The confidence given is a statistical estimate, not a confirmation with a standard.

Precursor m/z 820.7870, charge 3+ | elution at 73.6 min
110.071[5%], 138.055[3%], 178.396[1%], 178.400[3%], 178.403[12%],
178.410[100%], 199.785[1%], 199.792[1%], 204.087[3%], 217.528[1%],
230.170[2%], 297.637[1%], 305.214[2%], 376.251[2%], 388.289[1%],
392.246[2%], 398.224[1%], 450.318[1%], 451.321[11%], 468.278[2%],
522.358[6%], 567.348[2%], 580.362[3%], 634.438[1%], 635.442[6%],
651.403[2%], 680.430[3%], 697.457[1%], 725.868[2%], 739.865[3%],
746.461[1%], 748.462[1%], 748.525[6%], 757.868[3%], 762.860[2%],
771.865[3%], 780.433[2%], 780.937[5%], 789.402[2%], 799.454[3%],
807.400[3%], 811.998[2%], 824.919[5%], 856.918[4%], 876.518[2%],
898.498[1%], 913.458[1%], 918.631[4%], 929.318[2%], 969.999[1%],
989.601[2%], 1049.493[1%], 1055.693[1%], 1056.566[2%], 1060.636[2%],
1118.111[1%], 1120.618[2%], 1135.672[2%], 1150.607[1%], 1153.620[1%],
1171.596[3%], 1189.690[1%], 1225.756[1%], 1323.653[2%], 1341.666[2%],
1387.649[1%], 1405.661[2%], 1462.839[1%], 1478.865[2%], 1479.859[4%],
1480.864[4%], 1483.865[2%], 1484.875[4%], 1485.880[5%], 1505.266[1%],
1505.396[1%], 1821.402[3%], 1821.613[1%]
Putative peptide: [TMTpro]-YVIW[Dioxidation]SADM[Oxidation]SHVALLAK[TMTpro] (90%)
PTMs: a TMTpro tag on the N-terminus, dioxidation on W4, oxidation on M8 and a TMTpro tag on K16
Formula: C100[13C]14H180N22[15N]4O31S
Theoretical neutral mass: 2459.3380 Da
Share of listed intensity explained: 26%
Protein: Coatomer subunit alpha (COPA, P53621)
Precursor neutral mass: 2459.339 Da
Order not fixed by the main ion series: S5-A6, M8-S9, V11-A12
Fragment assignments: {"110.071": "imm. H", "305.214": "whole tag", "451.321": "y_1", "468.278": "b_1", "522.358": "y_2", "567.348": "b_2", "635.442": "y_3", "680.430": "b_3", "748.525": "y_4", "762.860": "b_10-18(2+)", "771.865": "b_10(2+)", "799.454": "prec-64(3+)", "856.918": "b_12(2+)", "898.498": "b_4", "913.458": "b_13(2+)", "918.631": "y_6", "969.999": "b_14(2+)", "1055.693": "y_7", "1056.566": "b_6", "1171.596": "b_7", "1225.756": "y_9-64", "1341.666": "b_9-64", "1387.649": "b_9-18", "1405.661": "b_9"}

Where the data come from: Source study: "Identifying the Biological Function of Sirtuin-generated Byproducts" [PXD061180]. Derived from Homo sapiens. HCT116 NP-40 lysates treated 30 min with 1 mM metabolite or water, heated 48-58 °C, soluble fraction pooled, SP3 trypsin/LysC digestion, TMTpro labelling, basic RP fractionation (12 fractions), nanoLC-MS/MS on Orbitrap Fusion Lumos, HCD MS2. Conditions of this sample: strain: HCT116; material: cell lysate; extract: soluble fraction after 48-58 °C heat gradient; multiplexed treatments: water control, O-acetyl-ADP-ribose, ADP-ribose, nicotinamide, NAD, AMP (1 mM each). Proteolysis: trypsin. Instrument: Orbitrap Fusion Lumos, HCD.